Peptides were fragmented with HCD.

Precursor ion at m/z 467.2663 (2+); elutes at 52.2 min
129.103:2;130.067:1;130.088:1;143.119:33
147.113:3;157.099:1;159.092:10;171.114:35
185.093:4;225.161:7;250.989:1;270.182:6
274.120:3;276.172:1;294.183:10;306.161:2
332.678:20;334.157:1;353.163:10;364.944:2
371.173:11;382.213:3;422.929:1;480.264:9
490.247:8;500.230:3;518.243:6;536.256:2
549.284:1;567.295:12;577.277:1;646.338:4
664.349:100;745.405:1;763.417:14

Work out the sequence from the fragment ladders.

Precursor record: m/z 467.2663 | charge 2+ | neutral mass 932.518 Da.

y fragments, read from the C-terminus, starting with one water and one proton (19.018):
y1 147.113: +128.095 = K
y2 294.183: +147.070 = F
y3 480.264: +186.081 = W
y4 567.295: +87.031 = S
y5 664.349: +97.054 = P
y6 763.417: +99.068 = V
Gap between the last y ion and the whole peptide (MH+): 170.11 = tentatively A + V, or G + L/I, order unknown

The b ions, taken from the N-terminus, build up from a proton (1.007):
b2 171.114: +170.107 = tentatively A + V, or G + L/I, order unknown
b3 270.182: +99.068 = V

Together the steps give [170.107 Da]VPSWFK, with each open stretch written as its mass.

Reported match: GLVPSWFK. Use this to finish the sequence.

GL accounts for the 170.107 gap (calc. 170.106).
Calculated mass 932.512 Da; observed 932.518 Da.

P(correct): 0.99
Assignments: {"129.103": "y1-18", "130.088": "y1-17", "143.119": "a2", "147.113": "y1", "157.099": "internal PS-28", "159.092": "W immonium", "171.114": "b2", "185.093": "internal PS", "270.182": "b3", "274.120": "internal SW", "276.172": "y2-18", "294.183": "y2", "306.161": "internal WF-28", "332.678": "y5^2", "334.157": "internal WF", "353.163": "internal PSW-18", "371.173": "internal PSW", "382.213": "y6^2", "480.264": "y3", "518.243": "internal PSWF", "549.284": "y4-18", "567.295": "y4", "646.338": "y5-18", "664.349": "y5", "745.405": "y6-18", "763.417": "y6"}